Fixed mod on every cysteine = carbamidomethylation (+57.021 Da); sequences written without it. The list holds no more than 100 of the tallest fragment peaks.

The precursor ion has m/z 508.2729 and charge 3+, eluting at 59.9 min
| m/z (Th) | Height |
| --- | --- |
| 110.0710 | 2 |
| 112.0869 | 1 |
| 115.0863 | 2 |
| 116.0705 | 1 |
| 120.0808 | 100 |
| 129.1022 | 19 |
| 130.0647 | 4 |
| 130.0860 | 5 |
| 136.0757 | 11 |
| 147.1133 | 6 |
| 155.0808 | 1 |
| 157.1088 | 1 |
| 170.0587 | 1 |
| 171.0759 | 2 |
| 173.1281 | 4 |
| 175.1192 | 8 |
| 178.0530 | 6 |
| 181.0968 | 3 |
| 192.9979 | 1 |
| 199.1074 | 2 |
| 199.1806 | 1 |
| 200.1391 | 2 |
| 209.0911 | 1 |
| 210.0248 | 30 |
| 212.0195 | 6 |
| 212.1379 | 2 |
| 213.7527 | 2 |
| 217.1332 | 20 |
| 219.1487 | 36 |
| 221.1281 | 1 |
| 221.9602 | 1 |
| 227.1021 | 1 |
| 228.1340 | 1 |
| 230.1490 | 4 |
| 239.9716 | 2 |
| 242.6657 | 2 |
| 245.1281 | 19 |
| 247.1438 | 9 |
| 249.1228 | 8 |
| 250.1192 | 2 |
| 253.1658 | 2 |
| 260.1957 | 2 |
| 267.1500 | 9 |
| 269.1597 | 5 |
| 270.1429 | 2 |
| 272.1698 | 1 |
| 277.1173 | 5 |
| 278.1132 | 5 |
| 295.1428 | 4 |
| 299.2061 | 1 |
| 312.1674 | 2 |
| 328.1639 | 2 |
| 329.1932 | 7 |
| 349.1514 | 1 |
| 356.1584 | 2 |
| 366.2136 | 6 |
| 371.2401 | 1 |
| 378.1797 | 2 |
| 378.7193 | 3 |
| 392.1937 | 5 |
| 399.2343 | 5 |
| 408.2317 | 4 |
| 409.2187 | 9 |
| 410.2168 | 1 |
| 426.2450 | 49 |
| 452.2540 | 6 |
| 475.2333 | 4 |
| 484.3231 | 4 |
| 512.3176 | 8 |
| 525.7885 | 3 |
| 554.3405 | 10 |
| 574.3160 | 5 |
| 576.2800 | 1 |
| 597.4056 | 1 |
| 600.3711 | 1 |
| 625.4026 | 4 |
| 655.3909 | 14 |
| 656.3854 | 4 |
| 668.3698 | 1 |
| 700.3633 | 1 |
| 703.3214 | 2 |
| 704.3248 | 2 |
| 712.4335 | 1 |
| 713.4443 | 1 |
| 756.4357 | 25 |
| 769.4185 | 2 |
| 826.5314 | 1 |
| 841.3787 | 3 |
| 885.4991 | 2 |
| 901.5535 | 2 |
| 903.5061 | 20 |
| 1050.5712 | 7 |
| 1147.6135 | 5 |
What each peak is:
175.1192,y1
329.1932,y3
426.2450,y4
554.3405,y5
655.3909,y6
756.4357,y7
378.7193,y7++
903.5061,y8
452.2540,y8++
1050.5712,y9
525.7885,y9++
1147.6135,y10
574.3160,y10++
247.1438,b2
157.1088,y1-H2O
312.1674,y3-NH3
408.2317,y4-H2O
409.2187,y4-NH3
269.1597,y5-NH3++
885.4991,y8-H2O
219.1487,a2
155.0808,PG internal
199.1074,EP-CO internal
209.0911,EP-H2O internal
212.1379,TK-H2O internal
217.1332,PF-CO internal
221.1281,FT-CO internal
227.1021,EP internal
230.1490,TK internal
245.1281,PF internal
249.1228,FT internal
267.1500,FF-CO internal
277.1173,FE internal
295.1428,FF internal
392.1937,PFF internal
112.0869,immonium R-NH3
120.0808,immonium F
Plausible peptides:
1) VFEPFFTTKPPGR (prob. 99%)
Precursor error: -0.7 ppm | Bond coverage: 10 of 12 | From protein: Sensor protein FixL (HYPDE_25643, N0B1I0) | Location: 436-448 | Measured neutral mass: 1521.797 Da | Order not fixed by the main ion series: V1-F2, P11-G12

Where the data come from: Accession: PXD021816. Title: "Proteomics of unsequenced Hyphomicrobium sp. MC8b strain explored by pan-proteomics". This one is from Hyphomicrobium sp. MC8b. Recorded for this sample: strain: MC8b; material: cells; medium: mineral minimal medium; time: exponential phase; genome: PRJEB40967. The digest was prepared with trypsin. Instrument for these spectra: Q Exactive HF.